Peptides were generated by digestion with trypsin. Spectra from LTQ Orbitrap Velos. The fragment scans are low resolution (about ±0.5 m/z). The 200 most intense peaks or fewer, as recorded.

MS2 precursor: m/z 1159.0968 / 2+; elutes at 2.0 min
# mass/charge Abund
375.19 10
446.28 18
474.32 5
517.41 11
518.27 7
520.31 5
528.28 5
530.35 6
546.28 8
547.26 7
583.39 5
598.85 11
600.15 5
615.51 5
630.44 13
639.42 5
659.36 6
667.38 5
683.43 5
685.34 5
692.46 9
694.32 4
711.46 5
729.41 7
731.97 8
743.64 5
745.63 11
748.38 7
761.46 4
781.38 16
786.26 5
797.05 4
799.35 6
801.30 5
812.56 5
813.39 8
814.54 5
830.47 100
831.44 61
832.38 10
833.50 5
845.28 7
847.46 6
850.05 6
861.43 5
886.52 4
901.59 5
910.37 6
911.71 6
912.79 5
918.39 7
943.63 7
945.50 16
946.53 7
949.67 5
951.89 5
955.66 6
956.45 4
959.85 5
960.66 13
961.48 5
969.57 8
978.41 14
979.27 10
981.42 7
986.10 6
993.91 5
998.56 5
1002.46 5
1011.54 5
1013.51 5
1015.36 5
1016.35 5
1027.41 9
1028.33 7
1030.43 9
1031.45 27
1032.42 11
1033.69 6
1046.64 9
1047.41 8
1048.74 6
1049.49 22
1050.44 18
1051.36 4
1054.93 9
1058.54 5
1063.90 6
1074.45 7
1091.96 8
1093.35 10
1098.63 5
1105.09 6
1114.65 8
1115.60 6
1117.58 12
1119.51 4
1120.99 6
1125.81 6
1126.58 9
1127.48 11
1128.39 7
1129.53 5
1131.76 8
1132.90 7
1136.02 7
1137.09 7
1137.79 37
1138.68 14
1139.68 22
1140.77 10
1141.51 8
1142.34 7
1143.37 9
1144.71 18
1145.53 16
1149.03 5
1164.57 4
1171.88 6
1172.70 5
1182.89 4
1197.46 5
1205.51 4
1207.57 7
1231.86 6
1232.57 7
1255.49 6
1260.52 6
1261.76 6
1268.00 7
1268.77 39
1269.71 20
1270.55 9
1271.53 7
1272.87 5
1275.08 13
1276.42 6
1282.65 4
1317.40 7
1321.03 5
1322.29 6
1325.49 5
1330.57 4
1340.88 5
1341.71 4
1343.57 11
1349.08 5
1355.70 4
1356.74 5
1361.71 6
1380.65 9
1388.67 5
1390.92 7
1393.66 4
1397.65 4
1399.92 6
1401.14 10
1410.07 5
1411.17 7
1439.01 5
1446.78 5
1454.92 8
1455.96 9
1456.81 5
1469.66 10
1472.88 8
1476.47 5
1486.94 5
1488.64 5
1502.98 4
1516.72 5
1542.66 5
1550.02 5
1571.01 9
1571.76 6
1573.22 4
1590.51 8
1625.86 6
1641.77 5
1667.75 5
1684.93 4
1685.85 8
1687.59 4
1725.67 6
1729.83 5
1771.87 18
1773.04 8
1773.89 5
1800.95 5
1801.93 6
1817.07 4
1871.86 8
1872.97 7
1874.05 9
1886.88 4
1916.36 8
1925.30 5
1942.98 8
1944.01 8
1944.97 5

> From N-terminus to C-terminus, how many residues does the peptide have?
It has 22 residues.

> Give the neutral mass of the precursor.
The calculation (m/z − 1.00728) × 2 returns 2316.179 Da.

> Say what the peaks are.
y3 375.19
y4 446.28
y5 517.41
y6 630.44
y8 830.47
y9 945.50
y10 1058.54
y12 1268.77
y14 1454.92
y16 1684.93
y17 1771.87
b5 546.28
b7 748.38
b9 978.41
b10 1049.49
b17 1800.95
b18 1871.86
b19 1942.98
b5-H2O 528.28
b8-H2O 845.28
b10-H2O 1031.45
b14-H2O 1469.66
y8 isotope 831.44
y9 isotope 946.53
b9 isotope 979.27
b10-H2O isotope 1032.42
b10 isotope 1050.44
y12 isotope 1269.71
y14 isotope 1455.96
y17 isotope 1773.04
b17 isotope 1801.93
b18 isotope 1872.97
b19 isotope 1944.01

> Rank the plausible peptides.
* AFDVLSDDDALPLDSLLAAISR (99%)

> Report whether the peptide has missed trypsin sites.
No missed sites.

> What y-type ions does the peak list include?
y3, y4, y5, y6, y8, y9, y10, y12, y14, y16 and y17.

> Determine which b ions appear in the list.
b5, b7, b9, b10, b17, b18 and b19.

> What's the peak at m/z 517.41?
It is y5 at m/z 517.41: the last 5 residues (AAISR), charge 1+.